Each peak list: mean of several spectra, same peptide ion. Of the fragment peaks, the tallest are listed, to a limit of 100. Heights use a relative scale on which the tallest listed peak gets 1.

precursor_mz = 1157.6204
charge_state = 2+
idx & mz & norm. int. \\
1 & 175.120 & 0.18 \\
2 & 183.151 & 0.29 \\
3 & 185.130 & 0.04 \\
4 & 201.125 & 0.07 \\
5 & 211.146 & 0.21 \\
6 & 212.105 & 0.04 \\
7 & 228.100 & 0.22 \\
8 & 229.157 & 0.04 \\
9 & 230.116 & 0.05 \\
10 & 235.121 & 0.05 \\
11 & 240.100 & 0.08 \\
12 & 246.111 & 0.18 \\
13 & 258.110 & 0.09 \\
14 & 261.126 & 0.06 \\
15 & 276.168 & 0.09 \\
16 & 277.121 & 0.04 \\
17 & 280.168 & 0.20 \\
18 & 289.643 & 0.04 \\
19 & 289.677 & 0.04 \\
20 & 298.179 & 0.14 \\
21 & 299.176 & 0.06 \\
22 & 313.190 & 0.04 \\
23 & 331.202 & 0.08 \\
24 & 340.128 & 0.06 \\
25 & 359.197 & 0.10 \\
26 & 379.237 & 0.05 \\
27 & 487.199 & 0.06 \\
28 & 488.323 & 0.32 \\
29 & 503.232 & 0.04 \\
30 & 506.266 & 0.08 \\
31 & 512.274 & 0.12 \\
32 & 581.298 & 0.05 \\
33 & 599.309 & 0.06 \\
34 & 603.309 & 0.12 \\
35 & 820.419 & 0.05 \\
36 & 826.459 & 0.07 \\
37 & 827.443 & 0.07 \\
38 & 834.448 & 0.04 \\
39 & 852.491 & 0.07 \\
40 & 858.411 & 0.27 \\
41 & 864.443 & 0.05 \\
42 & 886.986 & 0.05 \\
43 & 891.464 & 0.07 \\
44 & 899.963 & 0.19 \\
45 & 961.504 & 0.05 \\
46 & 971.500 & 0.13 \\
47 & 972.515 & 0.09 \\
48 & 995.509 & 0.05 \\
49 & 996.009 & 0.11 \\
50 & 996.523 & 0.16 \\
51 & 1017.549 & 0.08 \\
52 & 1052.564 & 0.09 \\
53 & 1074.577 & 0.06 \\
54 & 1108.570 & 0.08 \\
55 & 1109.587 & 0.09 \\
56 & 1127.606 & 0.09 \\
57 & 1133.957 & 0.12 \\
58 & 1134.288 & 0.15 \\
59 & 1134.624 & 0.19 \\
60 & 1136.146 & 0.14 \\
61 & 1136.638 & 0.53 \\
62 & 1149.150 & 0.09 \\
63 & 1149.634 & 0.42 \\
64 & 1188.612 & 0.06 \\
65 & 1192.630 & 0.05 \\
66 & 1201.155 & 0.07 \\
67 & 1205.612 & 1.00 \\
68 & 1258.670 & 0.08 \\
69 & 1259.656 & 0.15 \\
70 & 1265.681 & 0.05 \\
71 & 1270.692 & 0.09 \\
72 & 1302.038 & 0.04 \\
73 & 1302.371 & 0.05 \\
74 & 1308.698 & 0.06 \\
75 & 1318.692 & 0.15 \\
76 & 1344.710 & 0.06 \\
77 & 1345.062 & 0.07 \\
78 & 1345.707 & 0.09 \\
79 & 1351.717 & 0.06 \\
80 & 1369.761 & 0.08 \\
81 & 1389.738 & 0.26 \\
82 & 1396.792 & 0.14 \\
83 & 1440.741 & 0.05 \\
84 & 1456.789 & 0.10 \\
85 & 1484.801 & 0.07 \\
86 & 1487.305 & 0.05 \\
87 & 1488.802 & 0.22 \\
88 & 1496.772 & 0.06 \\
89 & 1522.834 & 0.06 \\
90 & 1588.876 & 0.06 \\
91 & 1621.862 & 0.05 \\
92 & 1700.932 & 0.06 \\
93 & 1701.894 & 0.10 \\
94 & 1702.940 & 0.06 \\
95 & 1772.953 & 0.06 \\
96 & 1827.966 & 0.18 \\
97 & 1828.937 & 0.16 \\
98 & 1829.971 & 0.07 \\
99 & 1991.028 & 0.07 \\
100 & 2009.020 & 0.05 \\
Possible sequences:
#1 PLLSMANVVALPHIGSATHETR (0.99)
Molecular formula: C101H168N30O30S | Share of listed intensity explained: 35% | Cleavages seen: 13 of 21 | Order taken from the database: P1-L2, S4-A6, N7-V8, G15-T18, H19-E20
Ions assigned: 175.120 (y1), 276.168 (y2), 858.411 (y8), 971.500 (y9), 1108.570 (y10), 1205.612 (y11), 603.309 (y11^2+), 1318.692 (y12), 1389.738 (y13), 1488.802 (y14), 1701.894 (y16), 1991.028 (y19), 996.009 (y19^2+), 1052.564 (y20^2+), 211.146 (b2), 826.459 (b8), 1772.953 (b18), 886.986 (b18^2+), 183.151 (a2), 313.190 (int(NVV)), 972.515 (y9 13C), 996.523 (y19^2+ 13C), 1109.587 (y10 13C)

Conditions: Organism(s): Escherichia coli. The fragments were produced by HCD.